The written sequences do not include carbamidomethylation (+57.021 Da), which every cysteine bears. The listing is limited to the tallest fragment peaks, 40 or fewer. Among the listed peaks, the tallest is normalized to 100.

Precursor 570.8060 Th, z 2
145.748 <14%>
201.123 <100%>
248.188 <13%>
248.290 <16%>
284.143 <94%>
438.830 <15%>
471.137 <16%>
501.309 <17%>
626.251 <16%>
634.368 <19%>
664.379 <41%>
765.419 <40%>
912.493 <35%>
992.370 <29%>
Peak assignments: 501.309 y4 | 664.379 y5 +Y | 765.419 y6 +T | 912.493 y7 +F | 201.123 a2
Candidate: DLFTYVLNR, almost certain, 99%
Molecular formula: C53H81N13O15
Calculated mass: 1139.5975 Da
Mass error: -0.1 ppm
Intensity explained: 50%
Bonds covered: 4 of 8
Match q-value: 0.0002
Source protein: Protein BCCIP homolog (ZK1127.4, Q23402)
Location: 154-162
Protein's organism: Caenorhabditis elegans
Neutral mass: 1139.597 Da
Order not shown by the fragments: D1-L2, V6-R9

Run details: Source species: Caenorhabditis elegans. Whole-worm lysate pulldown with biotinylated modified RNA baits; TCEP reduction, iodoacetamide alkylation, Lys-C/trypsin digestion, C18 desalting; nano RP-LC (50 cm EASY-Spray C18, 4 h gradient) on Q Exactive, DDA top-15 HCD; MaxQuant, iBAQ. Sample conditions: material: whole worm lysate, RNA bait pulldown; time: gravid adult; medium: NGM plates with E. coli HB101. The protease here was trypsin. The instrument in this experiment was Q Exactive. Charge deconvolution was applied to those fragments whose charge was readable.